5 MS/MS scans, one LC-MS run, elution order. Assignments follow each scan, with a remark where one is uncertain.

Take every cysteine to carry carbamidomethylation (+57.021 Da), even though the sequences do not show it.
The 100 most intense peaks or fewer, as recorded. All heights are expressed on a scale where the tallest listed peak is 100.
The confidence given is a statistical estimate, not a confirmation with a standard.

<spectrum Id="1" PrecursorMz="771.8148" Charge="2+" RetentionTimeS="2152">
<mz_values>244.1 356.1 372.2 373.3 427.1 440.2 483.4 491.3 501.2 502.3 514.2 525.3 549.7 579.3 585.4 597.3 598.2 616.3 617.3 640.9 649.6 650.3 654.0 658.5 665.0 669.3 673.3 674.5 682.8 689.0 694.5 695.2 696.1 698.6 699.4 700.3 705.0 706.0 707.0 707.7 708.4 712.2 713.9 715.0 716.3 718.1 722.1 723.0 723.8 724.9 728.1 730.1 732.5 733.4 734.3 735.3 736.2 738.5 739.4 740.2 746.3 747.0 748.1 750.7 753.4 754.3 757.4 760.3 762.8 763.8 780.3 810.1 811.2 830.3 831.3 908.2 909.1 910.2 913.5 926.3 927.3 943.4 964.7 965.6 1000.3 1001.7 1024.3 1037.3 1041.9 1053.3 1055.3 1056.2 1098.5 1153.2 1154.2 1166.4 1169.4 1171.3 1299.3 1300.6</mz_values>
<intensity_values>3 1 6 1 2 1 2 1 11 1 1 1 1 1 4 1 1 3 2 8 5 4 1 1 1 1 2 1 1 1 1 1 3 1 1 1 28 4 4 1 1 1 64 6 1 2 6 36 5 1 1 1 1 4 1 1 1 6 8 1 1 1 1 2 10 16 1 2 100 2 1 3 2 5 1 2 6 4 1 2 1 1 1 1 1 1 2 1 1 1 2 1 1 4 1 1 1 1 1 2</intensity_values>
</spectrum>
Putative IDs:
* EDEAS[+79.9663]TDVDEKPK, 75%
* EDEAST[+79.9663]DVDEKPK, 25%
Observed mass: 1541.615 Da
Ions assigned, taking the likeliest candidate: 244.1 y2 | 372.2 y3 | 373.3 y3 isotope | 427.1 b4-H2O | 501.2 y4 | 502.3 y4 isotope | 514.2 b5-H3PO4 | 585.4 y10^2+ | 616.3 y5 | 617.3 y5 isotope | 696.1 b6-NH3 | 723.0 precursor-H3PO4^2+ | 762.8 precursor-H2O^2+ | 810.1 b7-H2O | 830.3 y7 | 831.3 y7 isotope | 909.1 b8-H2O | 910.2 b8-H2O isotope | 1153.2 b10-H2O | 1154.2 b10-H2O isotope

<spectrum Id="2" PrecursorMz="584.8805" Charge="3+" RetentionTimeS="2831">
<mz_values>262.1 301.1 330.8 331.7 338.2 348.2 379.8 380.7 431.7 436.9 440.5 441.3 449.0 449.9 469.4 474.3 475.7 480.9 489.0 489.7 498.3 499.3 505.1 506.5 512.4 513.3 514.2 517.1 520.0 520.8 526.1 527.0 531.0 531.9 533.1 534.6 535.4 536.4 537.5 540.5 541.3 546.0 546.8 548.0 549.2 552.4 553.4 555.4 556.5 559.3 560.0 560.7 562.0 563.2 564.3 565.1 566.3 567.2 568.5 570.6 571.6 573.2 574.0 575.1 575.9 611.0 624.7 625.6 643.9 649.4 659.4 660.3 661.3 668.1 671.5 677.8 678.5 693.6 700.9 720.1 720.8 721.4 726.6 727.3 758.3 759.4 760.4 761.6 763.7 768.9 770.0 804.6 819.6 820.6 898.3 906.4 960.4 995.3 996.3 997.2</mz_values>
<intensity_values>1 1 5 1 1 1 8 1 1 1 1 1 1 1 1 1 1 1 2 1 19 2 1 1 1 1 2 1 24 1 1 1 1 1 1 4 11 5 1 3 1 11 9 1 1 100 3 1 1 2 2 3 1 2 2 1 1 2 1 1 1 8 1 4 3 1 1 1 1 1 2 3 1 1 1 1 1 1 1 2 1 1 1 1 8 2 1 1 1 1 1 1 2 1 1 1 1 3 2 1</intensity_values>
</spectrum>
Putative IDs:
* YHGHS[+79.9663]MSDPGVS[+79.9663]YR, 70%
* YHGHSMS[+79.9663]DPGVS[+79.9663]YR, 25%
Observed mass: 1751.620 Da
Ions assigned, taking the likeliest candidate: 330.8 y6-H3PO4^2+ | 379.8 y6^2+ | 498.3 b8^2+ | 546.0 y9^2+ | 552.4 precursor-H3PO4^3+ | 659.4 b12-H3PO4^2+ | 660.3 y6-H3PO4 | 758.3 y6 | 759.4 y6 isotope | 995.3 b8 | 996.3 b8 isotope

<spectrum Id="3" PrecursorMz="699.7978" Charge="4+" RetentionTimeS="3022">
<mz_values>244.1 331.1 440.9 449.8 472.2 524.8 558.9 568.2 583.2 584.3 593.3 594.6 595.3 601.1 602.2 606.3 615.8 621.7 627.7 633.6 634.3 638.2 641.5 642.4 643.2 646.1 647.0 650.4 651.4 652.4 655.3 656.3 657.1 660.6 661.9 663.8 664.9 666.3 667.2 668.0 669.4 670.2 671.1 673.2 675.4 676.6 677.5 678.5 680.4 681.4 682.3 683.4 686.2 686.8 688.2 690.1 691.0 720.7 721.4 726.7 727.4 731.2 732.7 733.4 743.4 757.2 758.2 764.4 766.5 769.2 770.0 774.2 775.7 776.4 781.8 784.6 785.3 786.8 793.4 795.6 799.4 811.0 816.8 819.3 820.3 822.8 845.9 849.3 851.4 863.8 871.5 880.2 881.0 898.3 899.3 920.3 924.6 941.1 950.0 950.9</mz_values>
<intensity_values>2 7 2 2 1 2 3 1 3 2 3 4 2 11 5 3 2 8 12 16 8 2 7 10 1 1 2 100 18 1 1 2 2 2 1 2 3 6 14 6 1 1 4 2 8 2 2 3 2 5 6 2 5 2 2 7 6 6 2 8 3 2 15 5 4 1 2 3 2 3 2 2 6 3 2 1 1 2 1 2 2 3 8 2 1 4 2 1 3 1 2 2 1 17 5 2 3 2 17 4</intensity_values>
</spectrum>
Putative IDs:
* EAAEAEPAEPSS[+79.9663]PAAEAEGASASSTSSPK, 60%
* EAAEAEPAEPS[+79.9663]SPAAEAEGASASSTSSPK, 15%
* anything else, 25%
Observed mass: 2795.162 Da
Ions assigned, taking the likeliest candidate: 331.1 y3 | 601.1 b6 | 602.2 b6 isotope | 606.3 y6 | 675.4 precursor-H3PO4^4+ | 764.4 y8 | 769.2 b8 | 770.0 b8 isotope | 851.4 y9 | 898.3 b9 | 899.3 b9 isotope | 950.0 y20^2+

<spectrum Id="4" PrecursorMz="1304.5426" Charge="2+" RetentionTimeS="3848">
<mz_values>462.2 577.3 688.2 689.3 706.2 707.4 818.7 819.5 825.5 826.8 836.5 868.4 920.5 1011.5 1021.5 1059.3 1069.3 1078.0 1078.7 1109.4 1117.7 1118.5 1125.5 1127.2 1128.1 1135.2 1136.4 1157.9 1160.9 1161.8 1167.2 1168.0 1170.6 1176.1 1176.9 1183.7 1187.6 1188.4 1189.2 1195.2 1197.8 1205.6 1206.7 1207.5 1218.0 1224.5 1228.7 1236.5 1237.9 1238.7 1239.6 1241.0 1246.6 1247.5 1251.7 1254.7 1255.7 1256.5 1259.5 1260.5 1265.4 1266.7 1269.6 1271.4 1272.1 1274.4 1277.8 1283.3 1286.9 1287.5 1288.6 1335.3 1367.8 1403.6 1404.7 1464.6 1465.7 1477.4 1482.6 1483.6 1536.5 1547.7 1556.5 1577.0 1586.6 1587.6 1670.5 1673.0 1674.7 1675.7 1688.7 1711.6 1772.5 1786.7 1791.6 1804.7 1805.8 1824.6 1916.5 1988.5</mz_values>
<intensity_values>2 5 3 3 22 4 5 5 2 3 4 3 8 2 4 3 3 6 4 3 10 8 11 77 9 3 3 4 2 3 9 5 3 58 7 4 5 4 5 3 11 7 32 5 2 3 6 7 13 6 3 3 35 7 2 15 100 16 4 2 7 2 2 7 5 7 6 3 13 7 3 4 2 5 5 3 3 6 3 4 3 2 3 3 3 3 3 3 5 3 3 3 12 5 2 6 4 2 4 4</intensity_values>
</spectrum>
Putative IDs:
* GSLPPAALES[+79.9663]SDS[+79.9663]TNTTIEDEDAK, 50%
* GSLPPAALESS[+79.9663]DS[+79.9663]TNTTIEDEDAK, 25%
* GSLPPAALES[+79.9663]S[+79.9663]DSTNTTIEDEDAK, 10%
* anything else, 15%
Observed mass: 2607.071 Da
Ions assigned, taking the likeliest candidate: 462.2 y4 | 577.3 y5 | 688.2 y6-H2O | 706.2 y6 | 707.4 b8 | 836.5 b9 | 920.5 y8 | 1021.5 y9 | 1127.2 y21-H3PO4^2+ or y20^2+ | 1167.2 y21-H2O^2+ | 1176.1 y21^2+ | 1187.6 b12-H2O | 1188.4 b12-H2O isotope | 1205.6 b12 | 1236.5 y11 | 1255.7 precursor-H3PO4^2+ | 1274.4 b13-H3PO4 | 1403.6 y12 | 1404.7 y12 isotope | 1670.5 b16-H2O | 1674.7 y15-H3PO4 | 1675.7 y15-H3PO4 isotope | 1688.7 b16 | 1772.5 y15 | 1804.7 b18-H3PO4 | 1805.8 b18-H3PO4 isotope

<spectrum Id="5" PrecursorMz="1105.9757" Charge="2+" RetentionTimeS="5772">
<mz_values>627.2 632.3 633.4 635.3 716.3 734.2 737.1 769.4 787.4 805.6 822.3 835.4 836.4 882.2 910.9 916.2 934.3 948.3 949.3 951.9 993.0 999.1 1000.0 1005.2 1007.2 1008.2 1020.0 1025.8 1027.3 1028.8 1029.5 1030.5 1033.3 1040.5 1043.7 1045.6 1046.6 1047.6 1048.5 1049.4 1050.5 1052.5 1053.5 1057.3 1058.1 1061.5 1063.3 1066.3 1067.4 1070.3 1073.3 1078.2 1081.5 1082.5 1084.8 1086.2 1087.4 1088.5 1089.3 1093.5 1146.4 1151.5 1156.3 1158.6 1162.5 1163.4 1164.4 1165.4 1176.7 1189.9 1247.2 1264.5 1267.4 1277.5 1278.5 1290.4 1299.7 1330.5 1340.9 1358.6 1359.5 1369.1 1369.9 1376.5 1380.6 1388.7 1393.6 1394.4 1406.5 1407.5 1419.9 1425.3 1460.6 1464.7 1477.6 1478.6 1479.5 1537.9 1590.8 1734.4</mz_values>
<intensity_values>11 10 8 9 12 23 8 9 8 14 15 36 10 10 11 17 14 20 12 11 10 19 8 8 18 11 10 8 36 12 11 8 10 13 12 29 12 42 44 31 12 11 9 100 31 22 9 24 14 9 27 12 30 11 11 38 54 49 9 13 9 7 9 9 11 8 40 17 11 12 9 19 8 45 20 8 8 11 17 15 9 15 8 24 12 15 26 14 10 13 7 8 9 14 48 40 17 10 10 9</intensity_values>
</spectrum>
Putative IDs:
* TAFDDAIAELDTLNEDSY[+79.9663]K, 55%
* TAFDDAIAELDTLNEDS[+79.9663]YK, 45%
Observed mass: 2209.937 Da
Ions assigned, taking the likeliest candidate: 716.3 b7-H2O | 734.2 b7 | 787.4 b8-H2O | 835.4 y6 | 836.4 y6 isotope | 934.3 b9 | 948.3 y7 | 949.3 y7 isotope | 1020.0 y17^2+ | 1047.6 b10 | 1162.5 b11 | 1163.4 b11 isotope | 1164.4 y9 | 1165.4 y9 isotope | 1277.5 y10 | 1278.5 y10 isotope | 1358.6 b13-H2O | 1359.5 b13-H2O isotope | 1376.5 b13 | 1406.5 y11 | 1460.6 y12-NH3 | 1477.6 y12 | 1478.6 y12 isotope | 1590.8 y13

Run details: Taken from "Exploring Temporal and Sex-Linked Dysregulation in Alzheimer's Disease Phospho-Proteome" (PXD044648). The sample under study is from Mus musculus. Global hippocampal phosphoproteome profiling of the 5XFAD familial Alzheimer's disease mouse model versus wild-type mice across three ages (three, six and nine months) with equal numbers of males and females. These runs belong to the nine-month time point. The sample: material: hippocampus; time: 9 months of age; extract: TiO2-enriched phosphopeptides. Digestion enzyme: trypsin. Instrument = LTQ Orbitrap Elite; fragmentation = CID. MS2 resolution: low (0.5 m/z tolerance).